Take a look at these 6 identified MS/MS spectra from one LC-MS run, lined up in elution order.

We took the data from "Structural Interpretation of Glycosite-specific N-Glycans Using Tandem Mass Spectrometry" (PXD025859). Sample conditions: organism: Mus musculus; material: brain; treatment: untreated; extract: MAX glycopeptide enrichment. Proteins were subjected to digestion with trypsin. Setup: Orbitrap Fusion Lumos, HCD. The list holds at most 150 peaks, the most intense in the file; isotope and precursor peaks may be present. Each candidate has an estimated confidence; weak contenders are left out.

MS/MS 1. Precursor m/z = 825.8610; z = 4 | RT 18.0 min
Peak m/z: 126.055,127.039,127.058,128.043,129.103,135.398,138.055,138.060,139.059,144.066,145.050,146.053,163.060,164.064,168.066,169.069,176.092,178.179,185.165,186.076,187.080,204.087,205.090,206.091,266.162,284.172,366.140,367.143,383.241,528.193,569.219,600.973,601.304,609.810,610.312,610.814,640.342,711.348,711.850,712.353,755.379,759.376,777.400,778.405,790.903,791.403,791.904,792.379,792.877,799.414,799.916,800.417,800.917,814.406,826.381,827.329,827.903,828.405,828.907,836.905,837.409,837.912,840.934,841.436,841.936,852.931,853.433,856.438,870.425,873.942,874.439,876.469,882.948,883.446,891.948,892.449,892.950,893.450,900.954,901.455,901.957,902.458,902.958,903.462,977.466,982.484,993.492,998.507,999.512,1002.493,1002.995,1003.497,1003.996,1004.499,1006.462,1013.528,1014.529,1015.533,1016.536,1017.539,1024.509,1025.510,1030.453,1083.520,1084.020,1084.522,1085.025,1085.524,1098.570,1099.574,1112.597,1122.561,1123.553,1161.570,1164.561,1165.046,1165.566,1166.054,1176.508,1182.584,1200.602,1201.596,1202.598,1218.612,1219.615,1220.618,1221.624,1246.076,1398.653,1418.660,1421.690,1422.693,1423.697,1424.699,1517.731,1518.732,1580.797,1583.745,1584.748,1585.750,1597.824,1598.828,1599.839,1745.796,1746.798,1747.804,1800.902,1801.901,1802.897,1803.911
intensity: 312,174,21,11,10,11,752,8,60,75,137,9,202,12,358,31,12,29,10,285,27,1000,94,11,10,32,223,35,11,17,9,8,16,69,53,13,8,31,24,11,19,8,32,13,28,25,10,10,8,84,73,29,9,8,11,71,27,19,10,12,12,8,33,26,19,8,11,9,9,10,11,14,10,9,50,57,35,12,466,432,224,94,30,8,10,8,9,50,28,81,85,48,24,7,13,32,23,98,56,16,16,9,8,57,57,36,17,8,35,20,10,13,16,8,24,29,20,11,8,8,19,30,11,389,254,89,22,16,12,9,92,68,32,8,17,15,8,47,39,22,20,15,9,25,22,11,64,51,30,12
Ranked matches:
1. VGN[Glycan:HexNAc2Hex8]NTVHVHQEVHK (prob. 90%)
Matched intensity: 59%
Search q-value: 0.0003
Observed mass: 3299.415 Da
Peaks accounted for: 129.103 = y1-18 | 138.055 = HexNAc fragment | 139.059 = HexNAc fragment iso1 | 144.066 = HexNAc fragment | 168.066 = HexNAc-2H2O | 169.069 = HexNAc-2H2O iso1 | 186.076 = HexNAc-H2O | 187.080 = HexNAc-H2O iso1 | 204.087 = HexNAc | 205.090 = HexNAc iso1 | 206.091 = HexNAc iso2 | 266.162 = y2-18 | 284.172 = y2 | 366.140 = HexHexNAc | 367.143 = HexHexNAc iso1 | 383.241 = y3 | 528.193 = Hex2HexNAc | 777.400 = y6 | 778.405 = y6 iso1 | 799.414 = Y0^2 | 799.916 = Y0^2 iso1 | 800.417 = Y0^2 iso2 | 800.917 = Y0^2 iso3 | 876.469 = y7 | 900.954 = Y1^2 | 901.455 = Y1^2 iso1 | 901.957 = Y1^2 iso2 | 902.458 = Y1^2 iso3 | 1002.493 = Y2^2 | 1002.995 = Y2^2 iso1 | 1003.497 = Y2^2 iso2 | 1003.996 = Y2^2 iso3 | 1013.528 = y8 | 1014.529 = y8 iso1 | 1083.520 = Y3^2 | 1084.020 = Y3^2 iso1 | 1084.522 = Y3^2 iso2 | 1085.025 = Y3^2 iso3 | 1112.597 = y9 | 1597.824 = Y0 | 1598.828 = Y0 iso1 | 1599.839 = Y0 iso2 | 1800.902 = Y1 | 1801.901 = Y1 iso1 | 1802.897 = Y1 iso2 | 1803.911 = Y1 iso3

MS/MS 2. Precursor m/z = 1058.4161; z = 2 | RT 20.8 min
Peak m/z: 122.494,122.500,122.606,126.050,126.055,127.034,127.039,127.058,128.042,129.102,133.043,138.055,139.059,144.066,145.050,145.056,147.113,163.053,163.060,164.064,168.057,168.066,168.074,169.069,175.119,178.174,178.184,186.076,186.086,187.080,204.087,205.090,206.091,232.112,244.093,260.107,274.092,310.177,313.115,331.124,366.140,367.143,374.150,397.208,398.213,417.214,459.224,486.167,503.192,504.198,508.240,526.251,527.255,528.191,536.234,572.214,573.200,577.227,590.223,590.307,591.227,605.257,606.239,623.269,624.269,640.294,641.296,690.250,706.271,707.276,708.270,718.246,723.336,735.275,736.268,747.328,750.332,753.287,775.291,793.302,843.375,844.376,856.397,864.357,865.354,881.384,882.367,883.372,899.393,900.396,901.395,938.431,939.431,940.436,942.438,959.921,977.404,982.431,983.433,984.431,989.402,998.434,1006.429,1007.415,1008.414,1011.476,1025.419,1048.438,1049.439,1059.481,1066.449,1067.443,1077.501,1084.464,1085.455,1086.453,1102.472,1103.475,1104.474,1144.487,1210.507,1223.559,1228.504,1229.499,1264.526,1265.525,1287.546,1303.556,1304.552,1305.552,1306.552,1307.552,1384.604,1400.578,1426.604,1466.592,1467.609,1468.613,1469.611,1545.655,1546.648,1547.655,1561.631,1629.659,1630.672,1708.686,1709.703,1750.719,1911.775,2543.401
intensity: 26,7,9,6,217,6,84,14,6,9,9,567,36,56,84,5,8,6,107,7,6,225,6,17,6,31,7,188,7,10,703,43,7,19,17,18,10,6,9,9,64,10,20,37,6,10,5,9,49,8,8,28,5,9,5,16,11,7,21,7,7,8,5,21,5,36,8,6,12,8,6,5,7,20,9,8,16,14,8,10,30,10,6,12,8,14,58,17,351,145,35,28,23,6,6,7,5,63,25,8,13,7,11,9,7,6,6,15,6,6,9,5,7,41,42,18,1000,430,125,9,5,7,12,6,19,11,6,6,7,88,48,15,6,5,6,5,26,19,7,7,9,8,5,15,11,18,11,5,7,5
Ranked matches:
1. C[Carbamidomethyl]VN[Glycan:HexNAc2Hex5]ESYK (prob. 90%)
Matched intensity: 75%
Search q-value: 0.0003
Observed mass: 2114.818 Da
Peaks accounted for: 129.102 = y1-18 | 133.043 = immonium C(cam) | 138.055 = HexNAc fragment | 139.059 = HexNAc fragment iso1 | 144.066 = HexNAc fragment | 168.066 = HexNAc-2H2O | 169.069 = HexNAc-2H2O iso1 | 186.076 = HexNAc-H2O | 187.080 = HexNAc-H2O iso1 | 204.087 = HexNAc | 205.090 = HexNAc iso1 | 206.091 = HexNAc iso2 | 232.112 = a2 | 244.093 = internal NE | 260.107 = b2 | 313.115 = internal NES-18 | 331.124 = internal NES | 366.140 = HexHexNAc | 367.143 = HexHexNAc iso1 | 374.150 = b3 | 397.208 = y3 | 398.213 = y3 iso1 | 503.192 = b4 | 504.198 = b4 iso1 | 508.240 = y4-18 | 526.251 = y4 | 527.255 = y4 iso1 | 572.214 = b5-18 | 573.200 = b5-17 | 590.223 = b5 | 591.227 = b5 iso1 | 623.269 = y5-17 | 624.269 = y5-17 iso1 | 640.294 = y5 | 641.296 = y5 iso1 | 735.275 = b6-18 | 753.287 = b6 | 899.393 = Y0 | 900.396 = Y0 iso1 | 901.395 = Y0 iso2 | 1102.472 = Y1 | 1103.475 = Y1 iso1 | 1104.474 = Y1 iso2 | 1305.552 = Y2 | 1306.552 = Y2 iso1 | 1307.552 = Y2 iso2 | 1467.609 = Y3 | 1468.613 = Y3 iso1 | 1469.611 = Y3 iso2 | 1629.659 = Y4 | 1630.672 = Y4 iso1

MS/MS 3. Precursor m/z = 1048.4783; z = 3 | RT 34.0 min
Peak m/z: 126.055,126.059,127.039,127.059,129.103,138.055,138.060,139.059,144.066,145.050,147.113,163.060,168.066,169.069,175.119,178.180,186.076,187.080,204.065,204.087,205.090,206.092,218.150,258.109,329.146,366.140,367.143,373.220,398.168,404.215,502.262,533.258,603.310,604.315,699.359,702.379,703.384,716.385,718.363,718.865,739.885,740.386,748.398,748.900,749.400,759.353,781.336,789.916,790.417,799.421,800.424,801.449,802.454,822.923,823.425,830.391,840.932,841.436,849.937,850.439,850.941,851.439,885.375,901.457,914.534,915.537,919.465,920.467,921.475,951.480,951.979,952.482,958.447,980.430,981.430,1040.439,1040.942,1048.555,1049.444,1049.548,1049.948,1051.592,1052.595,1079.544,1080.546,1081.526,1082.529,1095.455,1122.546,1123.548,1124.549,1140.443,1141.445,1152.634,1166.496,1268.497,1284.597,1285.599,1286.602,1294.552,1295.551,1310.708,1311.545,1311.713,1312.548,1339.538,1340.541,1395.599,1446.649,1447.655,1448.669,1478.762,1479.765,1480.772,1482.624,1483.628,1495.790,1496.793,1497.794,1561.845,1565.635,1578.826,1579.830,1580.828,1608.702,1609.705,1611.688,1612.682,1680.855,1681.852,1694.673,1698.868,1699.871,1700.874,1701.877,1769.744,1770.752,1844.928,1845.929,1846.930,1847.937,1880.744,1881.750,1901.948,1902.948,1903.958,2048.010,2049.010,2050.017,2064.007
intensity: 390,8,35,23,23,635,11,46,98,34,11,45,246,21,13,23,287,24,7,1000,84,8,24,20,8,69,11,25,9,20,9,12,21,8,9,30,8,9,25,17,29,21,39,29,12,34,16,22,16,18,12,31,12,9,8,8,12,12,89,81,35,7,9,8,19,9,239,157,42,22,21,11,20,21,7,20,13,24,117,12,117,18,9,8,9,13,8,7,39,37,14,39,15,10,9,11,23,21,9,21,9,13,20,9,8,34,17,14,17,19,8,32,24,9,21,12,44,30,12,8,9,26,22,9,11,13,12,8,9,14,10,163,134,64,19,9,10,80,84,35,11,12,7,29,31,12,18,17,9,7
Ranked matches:
1. AN[Glycan:HexNAc5Hex3Fuc1]GTTHLVVTEPTR (prob. 90%)
Matched intensity: 61%
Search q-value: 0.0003
Observed mass: 3142.413 Da
Peaks accounted for: 138.055 = HexNAc fragment | 139.059 = HexNAc fragment iso1 | 144.066 = HexNAc fragment | 168.066 = HexNAc-2H2O | 169.069 = HexNAc-2H2O iso1 | 175.119 = y1 | 186.076 = HexNAc-H2O | 187.080 = HexNAc-H2O iso1 | 204.087 = HexNAc | 205.090 = HexNAc iso1 | 206.092 = HexNAc iso2 | 366.140 = HexHexNAc | 367.143 = HexHexNAc iso1 | 373.220 = y3 | 603.310 = y5 | 604.315 = y5 iso1 | 702.379 = y6 | 703.384 = y6 iso1 | 748.398 = Y0^2 | 748.900 = Y0^2 iso1 | 749.400 = Y0^2 iso2 | 801.449 = y7 | 802.454 = y7 iso1 | 849.937 = Y1^2 | 850.439 = Y1^2 iso1 | 850.941 = Y1^2 iso2 | 851.439 = Y1^2 iso3 | 914.534 = y8 | 915.537 = y8 iso1 | 951.480 = Y2^2 | 951.979 = Y2^2 iso1 | 952.482 = Y2^2 iso2 | 1051.592 = y9 | 1052.595 = y9 iso1 | 1310.708 = y12 | 1311.713 = y12 iso1 | 1495.790 = Y0 | 1496.793 = Y0 iso1 | 1497.794 = Y0 iso2 | 1698.868 = Y1 | 1699.871 = Y1 iso1 | 1700.874 = Y1 iso2 | 1701.877 = Y1 iso3 | 1844.928 = Y1+Fuc | 1845.929 = Y1+Fuc iso1 | 1846.930 = Y1+Fuc iso2 | 1847.937 = Y1+Fuc iso3 | 1901.948 = Y2 | 1902.948 = Y2 iso1 | 1903.958 = Y2 iso2 | 2048.010 = Y2+Fuc | 2049.010 = Y2+Fuc iso1 | 2050.017 = Y2+Fuc iso2

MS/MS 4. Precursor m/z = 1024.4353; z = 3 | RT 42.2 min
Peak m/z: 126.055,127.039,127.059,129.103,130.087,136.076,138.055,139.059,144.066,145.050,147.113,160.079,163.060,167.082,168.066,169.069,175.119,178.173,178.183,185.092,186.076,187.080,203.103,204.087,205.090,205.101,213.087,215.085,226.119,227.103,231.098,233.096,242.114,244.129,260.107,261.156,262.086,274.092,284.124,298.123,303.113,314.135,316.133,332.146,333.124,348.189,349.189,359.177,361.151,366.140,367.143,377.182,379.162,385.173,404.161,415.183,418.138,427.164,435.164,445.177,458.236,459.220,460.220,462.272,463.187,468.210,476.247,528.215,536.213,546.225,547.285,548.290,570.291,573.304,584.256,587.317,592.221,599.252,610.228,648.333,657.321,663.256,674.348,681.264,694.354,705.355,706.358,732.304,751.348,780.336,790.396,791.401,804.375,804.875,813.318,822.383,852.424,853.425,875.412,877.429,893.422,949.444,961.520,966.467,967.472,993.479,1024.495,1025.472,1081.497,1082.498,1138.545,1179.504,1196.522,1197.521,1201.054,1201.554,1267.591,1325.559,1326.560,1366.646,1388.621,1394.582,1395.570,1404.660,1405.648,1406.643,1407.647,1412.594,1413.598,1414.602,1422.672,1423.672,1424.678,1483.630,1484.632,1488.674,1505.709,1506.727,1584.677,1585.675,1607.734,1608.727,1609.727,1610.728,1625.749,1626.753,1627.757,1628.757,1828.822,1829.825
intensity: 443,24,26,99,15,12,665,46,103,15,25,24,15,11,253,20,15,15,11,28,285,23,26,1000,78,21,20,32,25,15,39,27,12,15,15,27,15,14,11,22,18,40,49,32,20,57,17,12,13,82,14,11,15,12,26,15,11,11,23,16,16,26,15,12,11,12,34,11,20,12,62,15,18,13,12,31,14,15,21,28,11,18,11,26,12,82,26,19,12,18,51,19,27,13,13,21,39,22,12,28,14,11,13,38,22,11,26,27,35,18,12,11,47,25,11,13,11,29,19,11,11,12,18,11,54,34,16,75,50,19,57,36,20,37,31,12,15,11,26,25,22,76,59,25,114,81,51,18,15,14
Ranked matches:
1. QMVENFSPNQTK carrying about 1648 Da of N-glycan of unsettled composition, taking the precursor as the M+1 isotope peak (prob. 90%)
Observed mass: 3070.284 Da
Peaks accounted for: 129.103 = y1-18 | 130.087 = y1-17 | 138.055 = HexNAc fragment | 139.059 = HexNAc fragment iso1 | 144.066 = HexNAc fragment | 147.113 = y1 | 167.082 = internal SP-18 | 168.066 = HexNAc-2H2O | 169.069 = HexNAc-2H2O iso1 | 185.092 = internal SP | 186.076 = HexNAc-H2O | 187.080 = HexNAc-H2O iso1 | 204.087 = HexNAc | 205.090 = HexNAc iso1 | 260.107 = b2 | 359.177 = b3 | 366.140 = HexHexNAc | 367.143 = HexHexNAc iso1 | 570.291 = y5-17 | 584.256 = b5-18 | 587.317 = y5 | 674.348 = y6 | 732.304 = b6-17 | 1422.672 = Y0 | 1423.672 = Y0 iso1 | 1424.678 = Y0 iso2 | 1625.749 = Y1 | 1626.753 = Y1 iso1 | 1627.757 = Y1 iso2 | 1628.757 = Y1 iso3 | 1828.822 = Y2 | 1829.825 = Y2 iso1

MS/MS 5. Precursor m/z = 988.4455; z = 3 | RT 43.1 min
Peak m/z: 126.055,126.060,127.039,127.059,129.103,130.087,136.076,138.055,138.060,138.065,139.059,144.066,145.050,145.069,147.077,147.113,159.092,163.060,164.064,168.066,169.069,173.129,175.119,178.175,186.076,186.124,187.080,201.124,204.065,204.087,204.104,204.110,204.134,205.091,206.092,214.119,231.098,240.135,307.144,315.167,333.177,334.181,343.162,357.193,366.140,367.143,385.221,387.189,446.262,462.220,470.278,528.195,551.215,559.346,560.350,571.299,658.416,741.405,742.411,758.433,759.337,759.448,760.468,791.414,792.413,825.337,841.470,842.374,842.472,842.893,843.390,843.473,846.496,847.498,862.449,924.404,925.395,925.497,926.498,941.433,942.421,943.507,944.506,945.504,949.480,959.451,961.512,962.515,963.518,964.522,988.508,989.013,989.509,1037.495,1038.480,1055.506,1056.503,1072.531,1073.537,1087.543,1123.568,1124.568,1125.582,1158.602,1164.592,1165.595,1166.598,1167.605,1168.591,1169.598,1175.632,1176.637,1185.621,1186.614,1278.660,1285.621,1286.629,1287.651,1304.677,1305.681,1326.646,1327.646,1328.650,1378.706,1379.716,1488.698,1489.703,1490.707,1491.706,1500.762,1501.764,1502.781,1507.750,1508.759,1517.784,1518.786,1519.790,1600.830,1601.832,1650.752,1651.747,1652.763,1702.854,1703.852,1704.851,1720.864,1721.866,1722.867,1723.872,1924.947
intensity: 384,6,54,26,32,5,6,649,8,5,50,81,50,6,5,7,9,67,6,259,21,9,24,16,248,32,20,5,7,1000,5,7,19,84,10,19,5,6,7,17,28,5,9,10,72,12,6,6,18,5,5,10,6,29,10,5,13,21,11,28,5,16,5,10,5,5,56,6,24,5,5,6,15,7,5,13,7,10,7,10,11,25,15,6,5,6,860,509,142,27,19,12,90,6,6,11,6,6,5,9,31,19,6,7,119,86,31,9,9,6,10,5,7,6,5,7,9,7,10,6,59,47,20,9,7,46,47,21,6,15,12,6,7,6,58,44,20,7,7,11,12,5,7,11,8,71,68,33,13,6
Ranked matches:
1. NVETNNSTVLIEGK, glycosylated (about 1445 Da of glycan, composition uncertain), taking the precursor as the M+1 isotope peak (prob. 90%)
Observed mass: 2962.315 Da
Peaks accounted for: 129.103 = y1-18 | 138.055 = HexNAc fragment | 139.059 = HexNAc fragment iso1 | 144.066 = HexNAc fragment | 145.069 = HexNAc fragment iso1 | 168.066 = HexNAc-2H2O | 169.069 = HexNAc-2H2O iso1 | 173.129 = internal TV-28 | 186.076 = HexNAc-H2O | 186.124 = a2 | 187.080 = HexNAc-H2O iso1 | 201.124 = internal TV | 204.087 = HexNAc | 204.134 = y2 | 214.119 = b2 | 231.098 = internal ET | 315.167 = a3 | 333.177 = y3 | 334.181 = y3 iso1 | 366.140 = HexHexNAc | 367.143 = HexHexNAc iso1 | 446.262 = y4 | 528.195 = Hex2HexNAc | 559.346 = y5 | 560.350 = y5 iso1 | 658.416 = y6 | 846.496 = y8 | 847.498 = y8 iso1 | 942.421 = b9-17 | 943.507 = y9-17 | 944.506 = y9-17 iso1 | 945.504 = y9-17 iso2 | 1055.506 = b10-17 | 1056.503 = b10-17 iso1 | 1304.677 = y12 | 1305.681 = y12 iso1 | 1517.784 = Y0 | 1518.786 = Y0 iso1 | 1519.790 = Y0 iso2 | 1720.864 = Y1 | 1721.866 = Y1 iso1 | 1722.867 = Y1 iso2 | 1723.872 = Y1 iso3

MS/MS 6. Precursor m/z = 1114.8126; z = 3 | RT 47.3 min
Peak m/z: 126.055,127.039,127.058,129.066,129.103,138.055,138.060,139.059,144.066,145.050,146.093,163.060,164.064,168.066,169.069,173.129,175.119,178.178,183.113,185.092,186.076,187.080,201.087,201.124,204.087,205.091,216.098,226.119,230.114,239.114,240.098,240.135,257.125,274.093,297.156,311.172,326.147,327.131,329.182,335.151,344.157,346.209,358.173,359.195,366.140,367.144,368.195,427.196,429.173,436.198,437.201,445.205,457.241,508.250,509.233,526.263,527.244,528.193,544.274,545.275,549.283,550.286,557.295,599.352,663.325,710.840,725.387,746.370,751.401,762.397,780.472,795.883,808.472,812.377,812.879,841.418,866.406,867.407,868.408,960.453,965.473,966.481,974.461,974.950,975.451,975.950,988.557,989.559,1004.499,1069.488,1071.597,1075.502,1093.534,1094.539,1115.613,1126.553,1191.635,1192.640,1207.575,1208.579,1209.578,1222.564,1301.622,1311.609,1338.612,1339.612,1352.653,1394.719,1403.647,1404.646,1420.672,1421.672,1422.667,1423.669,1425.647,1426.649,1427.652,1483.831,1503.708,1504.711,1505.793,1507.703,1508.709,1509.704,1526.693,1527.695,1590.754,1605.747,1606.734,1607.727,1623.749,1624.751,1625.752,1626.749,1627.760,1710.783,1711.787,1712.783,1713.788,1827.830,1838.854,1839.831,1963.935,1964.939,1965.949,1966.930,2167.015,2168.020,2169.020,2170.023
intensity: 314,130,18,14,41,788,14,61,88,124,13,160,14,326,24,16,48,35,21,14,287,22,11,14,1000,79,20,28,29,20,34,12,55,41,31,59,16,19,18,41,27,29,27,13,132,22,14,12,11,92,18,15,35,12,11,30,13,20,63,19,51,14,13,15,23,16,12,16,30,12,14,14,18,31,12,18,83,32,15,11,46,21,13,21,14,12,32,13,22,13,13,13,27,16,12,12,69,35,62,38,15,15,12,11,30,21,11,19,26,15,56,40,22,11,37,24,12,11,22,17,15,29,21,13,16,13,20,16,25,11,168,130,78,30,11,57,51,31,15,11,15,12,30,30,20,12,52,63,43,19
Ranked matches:
1. VTQQSPTSMNQVN[Glycan:HexNAc2Hex6]LTC[Carbamidomethyl]R (prob. 90%)
Matched intensity: 59%
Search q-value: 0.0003
Observed mass: 3341.416 Da
Peaks accounted for: 138.055 = HexNAc fragment | 139.059 = HexNAc fragment iso1 | 144.066 = HexNAc fragment | 168.066 = HexNAc-2H2O | 169.069 = HexNAc-2H2O iso1 | 173.129 = a2 | 175.119 = y1 | 183.113 = b2-18 | 185.092 = internal SP | 186.076 = HexNAc-H2O | 187.080 = HexNAc-H2O iso1 | 201.124 = b2 | 204.087 = HexNAc | 205.091 = HexNAc iso1 | 216.098 = internal QS | 230.114 = internal TQ | 257.125 = internal QQ | 311.172 = b3-18 | 326.147 = internal QQS-18 | 329.182 = b3 | 335.151 = y2 | 344.157 = internal QQS | 358.173 = internal TQQ | 366.140 = HexHexNAc | 367.144 = HexHexNAc iso1 | 436.198 = y3 | 437.201 = y3 iso1 | 445.205 = internal TQQS | 457.241 = b4 | 526.263 = b5-18 | 527.244 = b5-17 | 528.193 = Hex2HexNAc | 544.274 = b5 | 545.275 = b5 iso1 | 549.283 = y4 | 550.286 = y4 iso1 | 663.325 = y5 | 710.840 = y12^2 | 762.397 = y6 | 812.377 = b8-17 | 1004.499 = y8 | 1222.564 = y10 | 1301.622 = b12 | 1403.647 = y12-17 | 1404.646 = y12-17 iso1 | 1420.672 = y12 | 1421.672 = y12 iso1 | 1422.667 = y12 iso2 | 1423.669 = y12 iso3 | 1507.703 = y13 | 1508.709 = y13 iso1 | 1509.704 = y13 iso2 | 1963.935 = Y0 | 1964.939 = Y0 iso1 | 1965.949 = Y0 iso2 | 2167.015 = Y1 | 2168.020 = Y1 iso1 | 2169.020 = Y1 iso2 | 2170.023 = Y1 iso3